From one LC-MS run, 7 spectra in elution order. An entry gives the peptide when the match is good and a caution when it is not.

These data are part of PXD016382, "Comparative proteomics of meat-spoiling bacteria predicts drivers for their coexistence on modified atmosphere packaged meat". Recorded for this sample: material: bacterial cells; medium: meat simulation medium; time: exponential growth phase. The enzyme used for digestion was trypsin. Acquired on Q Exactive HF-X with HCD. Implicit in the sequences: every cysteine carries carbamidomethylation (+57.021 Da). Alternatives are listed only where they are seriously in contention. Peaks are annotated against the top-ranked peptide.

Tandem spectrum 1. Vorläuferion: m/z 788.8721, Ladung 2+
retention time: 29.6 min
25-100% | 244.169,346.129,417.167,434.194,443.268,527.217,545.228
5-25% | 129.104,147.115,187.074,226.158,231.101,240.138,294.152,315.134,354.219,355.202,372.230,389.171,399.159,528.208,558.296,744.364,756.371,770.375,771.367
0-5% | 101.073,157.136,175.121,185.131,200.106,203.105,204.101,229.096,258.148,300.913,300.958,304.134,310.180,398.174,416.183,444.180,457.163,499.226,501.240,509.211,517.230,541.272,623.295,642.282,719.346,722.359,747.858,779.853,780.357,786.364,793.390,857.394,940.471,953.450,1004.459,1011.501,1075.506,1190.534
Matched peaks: 147.115 y1 +K | 294.152 y2 +M[+15.9949] | 623.295 y5 +NSQ | 786.364 y6 +Y | 857.394 y7 +A | 1004.459 y8 +F | 1075.506 y9 +A | 1190.534 y10 +D | 258.148 b2 +KE | 501.240 b4 +QD | 719.346 b6 +AF | 953.450 b8 +AY | 129.104 y1-H2O | 722.359 y6-CH4SO | 793.390 y7-CH4SO | 940.471 y8-CH4SO | 1011.501 y9-CH4SO | 240.138 b2-H2O | 756.371 parent-CH4SO^2+ | 779.853 parent-NH3^2+ | 101.073 imm. Q | 780.357 parent-NH3^2+ iso1
ID: KEQDAFAYNSQM[+15.9949]K picked at isotope +1 - 90%
Bonds covered: 9 of 12
Source protein: acetyl-CoA C-acetyltransferase (CKN69_05815, A0A7Z8G5I1)
Residues: 173-185
Precursor neutral mass: 1575.730 Da (M+1 peak)

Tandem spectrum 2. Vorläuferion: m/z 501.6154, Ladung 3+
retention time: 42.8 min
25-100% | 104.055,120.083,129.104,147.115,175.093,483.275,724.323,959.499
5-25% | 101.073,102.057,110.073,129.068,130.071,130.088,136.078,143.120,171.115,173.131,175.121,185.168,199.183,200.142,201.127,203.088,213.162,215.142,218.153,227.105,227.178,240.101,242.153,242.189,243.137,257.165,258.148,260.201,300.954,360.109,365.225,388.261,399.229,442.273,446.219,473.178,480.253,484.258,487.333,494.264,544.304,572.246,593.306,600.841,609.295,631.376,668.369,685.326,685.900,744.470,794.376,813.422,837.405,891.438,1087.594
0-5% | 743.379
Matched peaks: 147.115 y1 +K | 388.261 y3 +IQ | 487.333 y4 +V | 959.499 y8 | 480.253 y8^2+ | 1087.594 y9 +K | 544.304 y9^2+ | 600.841 y10^2+ +I | 685.900 y12^2+ +AV | 203.088 b2 +MA | 129.104 y1-H2O | 130.088 y1-NH3 | 257.165 y2-H2O | 258.148 y2-NH3 | 175.093 a2 | 473.178 PEMD internal | 572.246 PEMDV internal | 101.073 imm. Q | 102.057 imm. E | 104.055 imm. M
ID: MAVIKPEMDVIQK picked at isotope +1 - 99%
Bonds covered: 8 of 12
Source protein: Membrane protein insertase YidC (yidC, A0AAW8R8J6)
Residues: 92-104
Precursor neutral mass: 1501.824 Da (M+1 peak)

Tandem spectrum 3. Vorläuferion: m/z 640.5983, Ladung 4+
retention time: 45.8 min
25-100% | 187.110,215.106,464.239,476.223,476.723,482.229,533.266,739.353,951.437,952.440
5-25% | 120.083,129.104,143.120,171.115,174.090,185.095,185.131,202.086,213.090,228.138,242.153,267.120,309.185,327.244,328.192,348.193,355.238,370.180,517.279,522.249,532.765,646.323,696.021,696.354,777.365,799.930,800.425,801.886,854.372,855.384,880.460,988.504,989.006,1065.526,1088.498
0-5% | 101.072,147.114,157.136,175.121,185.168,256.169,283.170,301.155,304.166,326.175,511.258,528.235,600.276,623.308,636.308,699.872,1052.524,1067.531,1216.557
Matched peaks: 147.114 y1 +K | 1067.531 y9 | 880.460 y16^2+ | 988.504 y18^2+ +SE | 1052.524 y19^2+ +Q | 171.115 b2 +VA | 242.153 b3 +A | 355.238 b4 +L | 129.104 y1-H2O | 799.930 y14-NH3^2+ | 143.120 a2 | 327.244 a4 | 101.072 imm. Q | 800.425 y14-NH3^2+ iso1 | 989.006 y18^2+ iso1
ID: VAALVQSESGQIHGIINGYDKETK picked at isotope +2 - 85%
Bonds covered: 8 of 23
Source protein: Cell shape-determining protein MreC (mreC, A0AAW8RB56)
Residues: 184-207
Precursor neutral mass: 2558.364 Da (M+2 peak)

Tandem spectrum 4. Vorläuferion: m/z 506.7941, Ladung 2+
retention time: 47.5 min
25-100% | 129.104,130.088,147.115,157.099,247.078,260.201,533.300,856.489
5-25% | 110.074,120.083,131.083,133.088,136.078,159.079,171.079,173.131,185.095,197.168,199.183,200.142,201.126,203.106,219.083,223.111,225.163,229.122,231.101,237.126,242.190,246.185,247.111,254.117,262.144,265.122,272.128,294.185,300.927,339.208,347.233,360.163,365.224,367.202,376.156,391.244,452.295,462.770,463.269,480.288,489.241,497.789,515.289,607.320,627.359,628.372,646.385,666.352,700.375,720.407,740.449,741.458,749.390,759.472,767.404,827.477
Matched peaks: 147.115 y1 +K | 246.185 y2 +V | 347.233 y3 +T | 533.300 y5 +AD | 646.385 y6 +L | 759.472 y7 +I | 856.489 y8 +D[-18.0106] | 157.099 b2 +GV | 254.117 b3 +D[-18.0106] | 367.202 b4 +I | 480.288 b5 +L | 666.352 b7 +AD | 767.404 b8 +T | 130.088 y1-NH3 | 515.289 y5-H2O | 628.372 y6-H2O | 741.458 y7-H2O | 749.390 b8-H2O | 129.104 a2 | 339.208 a4 | 452.295 a5 | 497.789 parent-H2O^2+ | 173.131 TV-CO internal | 201.126 TV internal
ID: GVD[-18.0106]ILADTVK - 75%; GVDILAD[-18.0106]TVK - 10%
The doubt is over which residue is modified.
Source protein: Chaperonin GroEL (groL, A0A5F0MH59)
Residues: 18-27
Precursor neutral mass: 1011.574 Da

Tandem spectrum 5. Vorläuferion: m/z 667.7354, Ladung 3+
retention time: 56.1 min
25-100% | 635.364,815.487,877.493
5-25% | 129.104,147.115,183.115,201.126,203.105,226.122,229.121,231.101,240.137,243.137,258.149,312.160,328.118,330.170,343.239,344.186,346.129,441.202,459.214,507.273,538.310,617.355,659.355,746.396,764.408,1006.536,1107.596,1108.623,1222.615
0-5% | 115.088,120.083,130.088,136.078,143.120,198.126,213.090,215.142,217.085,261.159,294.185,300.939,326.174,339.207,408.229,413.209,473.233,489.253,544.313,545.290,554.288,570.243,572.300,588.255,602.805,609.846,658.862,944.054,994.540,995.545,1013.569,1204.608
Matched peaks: 815.487 y14^2+ | 944.054 y17^2+ +SGI | 201.126 b2 +LS | 258.149 b3 +G | 183.115 b2-H2O | 240.137 b3-H2O
ID: LSGIPLLVLTADRPHELR picked at isotope +1 - 40%
Precursor neutral mass: 2000.184 Da (M+1 peak)

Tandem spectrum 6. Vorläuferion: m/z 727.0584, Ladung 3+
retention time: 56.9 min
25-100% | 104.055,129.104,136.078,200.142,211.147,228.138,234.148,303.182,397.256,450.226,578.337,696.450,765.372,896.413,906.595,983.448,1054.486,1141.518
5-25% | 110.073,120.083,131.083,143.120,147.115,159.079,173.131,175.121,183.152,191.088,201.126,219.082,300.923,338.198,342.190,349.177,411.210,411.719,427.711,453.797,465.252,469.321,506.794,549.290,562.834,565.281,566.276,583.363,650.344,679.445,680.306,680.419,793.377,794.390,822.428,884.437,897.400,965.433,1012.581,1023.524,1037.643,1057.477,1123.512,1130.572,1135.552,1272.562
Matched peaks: 147.115 y1 +K | 234.148 y2 +S | 349.177 y3 +D | 450.226 y4 +T | 549.290 y5 +V | 650.344 y6 +T | 765.372 y7 +D | 896.413 y8 +M | 983.448 y9 +S | 1054.486 y10 +A | 1141.518 y11 +S | 1272.562 y12 +M | 228.138 b2 +NL | 469.321 b4 +KL | 583.363 b5 +N | 696.450 b6 +I | 397.256 b7^2+ +P | 906.595 b8 +L | 453.797 b8^2+ | 562.834 b10^2+ +MS | 129.104 y1-H2O | 965.433 y9-H2O | 1123.512 y11-H2O | 200.142 a2 | 131.083 SA-CO internal | 159.079 SA internal | 173.131 TV-CO internal | 183.152 IP-CO internal | 191.088 MS-CO internal | 201.126 TV internal | 211.147 IP internal | 219.082 MS internal | 342.190 PLM internal | 104.055 imm. M
ID: NLKLNIPLMSASMDTVTDSK picked at isotope +1 - 99%
Bonds covered: 17 of 19
Source protein: Inosine-5'-monophosphate dehydrogenase (guaB, A0A2R8A4L3)
Residues: 41-60
Precursor neutral mass: 2178.153 Da (M+1 peak)

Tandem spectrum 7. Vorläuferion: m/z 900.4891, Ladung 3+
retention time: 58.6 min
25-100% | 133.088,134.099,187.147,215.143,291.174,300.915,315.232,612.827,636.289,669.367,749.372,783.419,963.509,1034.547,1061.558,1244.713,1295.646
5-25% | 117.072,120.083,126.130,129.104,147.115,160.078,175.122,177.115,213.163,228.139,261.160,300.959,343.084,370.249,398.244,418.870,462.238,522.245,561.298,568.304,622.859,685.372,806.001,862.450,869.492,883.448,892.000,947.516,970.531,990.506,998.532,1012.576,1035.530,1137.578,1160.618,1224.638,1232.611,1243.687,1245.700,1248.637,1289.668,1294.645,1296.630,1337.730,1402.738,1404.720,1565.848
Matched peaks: 147.115 y1 +K | 261.160 y3 +GG | 522.245 y5 +NM[+15.9949] | 636.289 y6 +N | 749.372 y7 +L | 862.450 y8 +L | 963.509 y9 +T | 1034.547 y10 +A | 1248.637 y12 +DV | 215.143 b2 +TI | 869.492 b8 | 998.532 b9 +E | 1224.638 b11 +PE | 612.827 b11^2+ | 1337.730 b12 +I | 669.367 b12^2+ | 1565.848 b14 +ID | 783.419 b14^2+ | 129.104 y1-H2O | 685.372 y7-CH4SO | 187.147 a2 | 568.304 PEIID internal
ID: TIIENAAREPEIIDVATLLNNM[+15.9949]GGK picked at isotope +1 - 99%
Bonds covered: 15 of 24
Source protein: UDP-N-acetylglucosamine 1-carboxyvinyltransferase (murA, A0AAW8RAK4)
Residues: 182-206
Precursor neutral mass: 2698.445 Da (M+1 peak)